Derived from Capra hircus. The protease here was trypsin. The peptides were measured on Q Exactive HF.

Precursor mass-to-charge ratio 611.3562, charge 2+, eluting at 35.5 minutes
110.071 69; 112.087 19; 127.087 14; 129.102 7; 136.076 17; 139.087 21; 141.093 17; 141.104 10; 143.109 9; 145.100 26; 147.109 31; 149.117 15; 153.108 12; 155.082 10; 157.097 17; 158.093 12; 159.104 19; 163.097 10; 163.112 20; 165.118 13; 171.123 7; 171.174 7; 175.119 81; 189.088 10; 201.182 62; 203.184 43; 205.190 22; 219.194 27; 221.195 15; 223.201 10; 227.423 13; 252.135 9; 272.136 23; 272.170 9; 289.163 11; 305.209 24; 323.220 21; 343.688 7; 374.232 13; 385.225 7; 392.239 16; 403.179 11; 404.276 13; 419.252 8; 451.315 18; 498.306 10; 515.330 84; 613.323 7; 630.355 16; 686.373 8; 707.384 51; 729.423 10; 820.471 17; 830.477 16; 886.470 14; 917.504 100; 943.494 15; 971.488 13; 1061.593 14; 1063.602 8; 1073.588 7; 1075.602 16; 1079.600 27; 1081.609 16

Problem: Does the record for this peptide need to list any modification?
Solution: Yes: an iTRAQ 8-plex tag on the N-terminus.

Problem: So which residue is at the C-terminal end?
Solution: Arginine, symbol R.

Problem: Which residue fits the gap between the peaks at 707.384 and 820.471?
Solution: Difference 113.087, in line with leucine or isoleucine (L/I) (residue mass 113.084).

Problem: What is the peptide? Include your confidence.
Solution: [+304.2054]-STVDLLNR
Confidence: 0.99
Runners-up: n/a

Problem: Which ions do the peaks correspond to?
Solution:
112.087,R-NH3 immonium
158.093,y1-NH3
175.119,y1
272.136,y2-NH3
289.163,y2
385.225,y3-NH3
392.239,b1
498.306,y4-NH3
515.330,y4
613.323,y5-NH3
630.355,y5
707.384,b4
729.423,y6
820.471,b5
830.477,y7